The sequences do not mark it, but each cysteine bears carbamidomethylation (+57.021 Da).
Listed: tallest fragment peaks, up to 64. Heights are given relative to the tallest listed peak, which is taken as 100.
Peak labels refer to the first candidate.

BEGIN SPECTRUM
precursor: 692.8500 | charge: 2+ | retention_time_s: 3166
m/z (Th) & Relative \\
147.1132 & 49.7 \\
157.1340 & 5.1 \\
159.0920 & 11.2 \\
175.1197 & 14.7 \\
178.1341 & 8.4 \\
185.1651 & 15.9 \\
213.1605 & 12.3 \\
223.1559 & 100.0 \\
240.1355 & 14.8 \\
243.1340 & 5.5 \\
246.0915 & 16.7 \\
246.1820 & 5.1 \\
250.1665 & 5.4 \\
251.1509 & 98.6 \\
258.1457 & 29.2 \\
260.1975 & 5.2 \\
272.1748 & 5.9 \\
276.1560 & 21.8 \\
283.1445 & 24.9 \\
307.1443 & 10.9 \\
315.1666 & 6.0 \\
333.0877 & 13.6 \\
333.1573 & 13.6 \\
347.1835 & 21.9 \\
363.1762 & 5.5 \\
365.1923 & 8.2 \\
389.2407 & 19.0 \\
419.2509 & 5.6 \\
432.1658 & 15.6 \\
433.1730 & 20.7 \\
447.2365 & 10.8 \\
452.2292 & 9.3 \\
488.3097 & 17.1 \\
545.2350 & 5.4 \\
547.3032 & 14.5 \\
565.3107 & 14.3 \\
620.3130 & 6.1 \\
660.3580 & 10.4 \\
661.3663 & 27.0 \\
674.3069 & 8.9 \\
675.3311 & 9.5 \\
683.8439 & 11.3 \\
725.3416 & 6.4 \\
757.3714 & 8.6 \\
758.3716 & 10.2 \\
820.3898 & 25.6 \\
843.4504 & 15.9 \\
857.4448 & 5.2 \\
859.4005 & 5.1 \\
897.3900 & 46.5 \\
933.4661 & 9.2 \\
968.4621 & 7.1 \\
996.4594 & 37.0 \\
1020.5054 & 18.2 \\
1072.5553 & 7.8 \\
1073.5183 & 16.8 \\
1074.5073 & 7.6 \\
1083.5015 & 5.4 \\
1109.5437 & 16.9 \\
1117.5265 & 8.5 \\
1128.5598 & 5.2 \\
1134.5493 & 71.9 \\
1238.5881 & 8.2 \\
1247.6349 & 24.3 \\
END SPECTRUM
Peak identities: 147.1132 y1 +K, 276.1560 y2 +E, 389.2407 y3 +L, 488.3097 y4 +V, 660.3580 y6 +GD, 820.3898 y7 +C, 933.4661 y8 +I, 1020.5054 y9 +S, 1134.5493 y10 +N, 1247.6349 y11 +L, 251.1509 b2 +HL, 365.1923 b3 +N, 452.2292 b4 +S, 565.3107 b5 +I, 725.3416 b6 +C, 363.1762 b6(2+), 897.3900 b8 +GD, 996.4594 b9 +V, 1109.5437 b10 +L, 1238.5881 b11 +E, 258.1457 y2-18, 1117.5265 y10-17, 347.1835 b3-18, 547.3032 b5-18, 223.1559 a2, 968.4621 a9, 683.8439 prec-18(2+), 185.1651 int(VL-28), 213.1605 int(VL), 243.1340 int(LE), 315.1666 int(LNS), 333.0877 int(CGD)
Best match: HLNSICGDVLEK [0.99]
Formula: C58H97N17O20S
Mass error: +2.7 ppm
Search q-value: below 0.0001
Protein: PABS domain-containing protein (A0A8R1WG68)
Protein's organism: Bombyx mori

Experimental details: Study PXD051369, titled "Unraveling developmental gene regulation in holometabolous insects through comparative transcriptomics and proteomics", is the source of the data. The sample was obtained from Bombyx mori. Sample details: material: whole animal; time: pupa, day 3 post-pupation; stage: pupa. The enzyme used for digestion was trypsin. Fragmentation was carried out by HCD, with Orbitrap Exploris 480 as the instrument.